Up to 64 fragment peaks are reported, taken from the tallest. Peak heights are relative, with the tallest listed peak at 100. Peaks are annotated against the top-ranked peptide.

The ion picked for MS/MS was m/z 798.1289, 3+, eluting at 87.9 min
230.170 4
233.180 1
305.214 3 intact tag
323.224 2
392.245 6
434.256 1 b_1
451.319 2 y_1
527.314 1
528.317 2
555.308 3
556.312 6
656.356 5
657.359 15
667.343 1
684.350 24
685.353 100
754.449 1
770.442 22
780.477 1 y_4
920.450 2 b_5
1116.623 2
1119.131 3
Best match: [TMTpro]-ELEEDFIK[TMTpro]SELK[TMTpro] [90%]
Intensity explained: 4%; Protein match: Coactosin-like protein (COTL1, Q14019); Position in protein: 119-130; Neutral mass: 2391.365 Da; Residues the ladder does not order: L2-D5, F6-K8, S9-L11

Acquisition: The sample material stems from Homo sapiens. Protein cleavage by trypsin. Mass spectrometer Orbitrap Exploris 480, fragmentation HCD.